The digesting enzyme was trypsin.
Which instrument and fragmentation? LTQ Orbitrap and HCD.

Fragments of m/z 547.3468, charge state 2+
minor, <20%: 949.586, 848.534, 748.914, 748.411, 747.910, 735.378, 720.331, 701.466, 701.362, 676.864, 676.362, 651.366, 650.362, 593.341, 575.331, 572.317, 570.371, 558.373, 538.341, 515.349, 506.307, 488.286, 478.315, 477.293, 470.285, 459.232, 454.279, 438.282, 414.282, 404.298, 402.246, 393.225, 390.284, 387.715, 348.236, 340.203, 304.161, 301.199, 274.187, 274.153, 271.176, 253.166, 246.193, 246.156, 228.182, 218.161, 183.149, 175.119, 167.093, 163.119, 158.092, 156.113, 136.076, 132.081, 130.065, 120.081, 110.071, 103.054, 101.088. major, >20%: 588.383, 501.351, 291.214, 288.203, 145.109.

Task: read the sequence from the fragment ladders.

The uncharged mass of the precursor at m/z 547.3468 (2+) is 1092.679 Da.

In the y series, reading runs from the C-terminus and begins at water plus a proton (19.018):
y1 291.214: +272.196 = K(+144.10)
y2 404.298: +113.084 = L/I
y3 501.351: +97.053 = P
y4 588.383: +87.032 = S
y5 701.466: +113.083 = L/I
y6 848.534: +147.068 = F
Step from the last y ion to MH+: 245.15 = T with the terminal +144.10

We read the b series from the N-terminus, starting from a proton (1.007):
b1 246.156: +245.149 = T with the terminal +144.10
b2 393.225: +147.069 = F
b3 506.307: +113.082 = L/I
b4 593.341: +87.034 = S
From the last b ion up to MH+ less water: 482.33 = a stretch that the mass alone does not identify

Spectrum assigned to [iTRAQ4plex]-TFISPIK[iTRAQ4plex] (calc. 1092.679 Da). These steps cannot tell L from I.

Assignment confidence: firm
Fragment ions: 120.08 Imm-F, 145.11 cleaved tag, 218.16 a1, 246.16 b1, 274.19 y1-NH3, 291.21 y1, 393.23 b2, 404.30 y2, 478.32 a3, 501.35 y3, 506.31 b3, 538.34 prec-H2O(2+), 570.37 y4-H2O, 575.33 b4-H2O, 588.38 y4, 593.34 b4, 701.47 y5, 848.53 y6